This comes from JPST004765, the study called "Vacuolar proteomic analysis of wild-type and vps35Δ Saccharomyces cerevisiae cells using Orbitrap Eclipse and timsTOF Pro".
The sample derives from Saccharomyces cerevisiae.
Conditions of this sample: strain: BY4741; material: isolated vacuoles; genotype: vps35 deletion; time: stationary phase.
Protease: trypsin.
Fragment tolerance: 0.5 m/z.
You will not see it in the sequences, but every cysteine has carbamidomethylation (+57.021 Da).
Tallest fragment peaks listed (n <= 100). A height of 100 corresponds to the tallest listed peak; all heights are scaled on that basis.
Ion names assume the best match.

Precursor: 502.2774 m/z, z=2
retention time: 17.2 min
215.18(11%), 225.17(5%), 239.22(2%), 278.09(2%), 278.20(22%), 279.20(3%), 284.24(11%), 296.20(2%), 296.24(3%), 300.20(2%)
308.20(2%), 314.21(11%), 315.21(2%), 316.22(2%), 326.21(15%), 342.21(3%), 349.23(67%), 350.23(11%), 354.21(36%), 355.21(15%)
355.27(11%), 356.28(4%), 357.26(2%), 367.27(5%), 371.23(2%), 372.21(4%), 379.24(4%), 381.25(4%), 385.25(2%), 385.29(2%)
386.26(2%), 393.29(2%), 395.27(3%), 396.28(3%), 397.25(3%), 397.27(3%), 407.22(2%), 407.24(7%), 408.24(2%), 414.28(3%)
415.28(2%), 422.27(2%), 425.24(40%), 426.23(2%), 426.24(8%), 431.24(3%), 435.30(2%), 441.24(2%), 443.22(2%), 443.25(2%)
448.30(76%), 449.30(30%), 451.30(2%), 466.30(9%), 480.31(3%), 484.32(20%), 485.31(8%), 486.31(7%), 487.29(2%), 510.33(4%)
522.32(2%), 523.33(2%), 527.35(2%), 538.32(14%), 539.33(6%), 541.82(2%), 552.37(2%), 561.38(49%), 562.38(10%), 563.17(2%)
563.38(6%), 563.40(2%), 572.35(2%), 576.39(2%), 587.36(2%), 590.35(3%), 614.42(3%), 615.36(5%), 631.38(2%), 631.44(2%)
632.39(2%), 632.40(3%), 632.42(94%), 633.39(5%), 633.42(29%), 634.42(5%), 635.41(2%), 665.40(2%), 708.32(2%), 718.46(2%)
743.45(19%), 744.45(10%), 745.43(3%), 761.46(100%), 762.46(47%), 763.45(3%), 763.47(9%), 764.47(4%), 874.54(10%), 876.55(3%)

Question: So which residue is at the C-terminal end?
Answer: Lysine, i.e. K.

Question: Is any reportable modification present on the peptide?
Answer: Modifications to report: none.

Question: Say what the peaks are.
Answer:
a2: 215.18
b2-H2O: 225.17
y2: 278.20
y3: 349.23
y3 isotope: 350.23
b3-H2O: 354.21
b3: 372.21
b4-H2O: 425.24
b4-H2O isotope: 426.23
y4-NH3: 431.24
b4: 443.25
y4: 448.30
y4 isotope: 449.30
b5-H2O: 538.32
b5-H2O isotope: 539.33
y5: 561.38
y5 isotope: 562.38
y6-NH3: 615.36
y6: 632.42
y6 isotope: 633.39
y7-H2O: 743.45
y7: 761.46
y7 isotope: 762.46
y8: 874.54

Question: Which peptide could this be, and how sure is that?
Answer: ELEALVAMK (confidence 0.99)

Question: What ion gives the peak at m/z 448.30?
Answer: m/z 448.30 is assigned as y4, that is, the last 4 residues (VAMK), charge 1+.